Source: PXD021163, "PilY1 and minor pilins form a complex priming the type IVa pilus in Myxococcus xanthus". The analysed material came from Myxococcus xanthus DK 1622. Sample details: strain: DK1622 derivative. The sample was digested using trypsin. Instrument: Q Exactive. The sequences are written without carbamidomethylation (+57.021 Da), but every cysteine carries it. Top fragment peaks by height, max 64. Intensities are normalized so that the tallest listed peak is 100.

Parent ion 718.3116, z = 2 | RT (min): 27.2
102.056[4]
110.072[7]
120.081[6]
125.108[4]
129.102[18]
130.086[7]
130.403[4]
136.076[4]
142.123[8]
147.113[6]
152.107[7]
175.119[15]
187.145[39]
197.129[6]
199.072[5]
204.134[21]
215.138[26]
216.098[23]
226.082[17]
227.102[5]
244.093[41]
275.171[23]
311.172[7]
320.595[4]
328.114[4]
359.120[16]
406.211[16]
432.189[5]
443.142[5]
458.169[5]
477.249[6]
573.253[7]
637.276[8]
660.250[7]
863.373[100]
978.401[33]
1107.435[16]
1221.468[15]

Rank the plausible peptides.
{"LTNEDPECAMAGK": "firm, 99%"}

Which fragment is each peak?
imm. E (102.056) | y1-H2O+ (129.102) | y1-NH3+ (130.086) | y1+ (147.113) | a2+ (187.145) | b2-H2O+ (197.129) | y2+ (204.134) | b2+ (215.138) | internal-TN (216.098) | internal-NE-H2O (226.082) | internal-PE (227.102) | internal-NE (244.093) | y3+ (275.171) | b3-H2O+ (311.172) | internal-NED (359.120) | y4+ (406.211) | y8++ (432.189) | internal-PECA (458.169) | y5+ (477.249) | b5+ (573.253) | y6+ (637.276) | internal-PECAMA (660.250) | y8+ (863.373) | y9+ (978.401) | y10+ (1107.435)

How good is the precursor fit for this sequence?
Using the theoretical m/z of 718.3132, one obtains an error of -2.3 ppm.

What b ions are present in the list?
b2 and b5.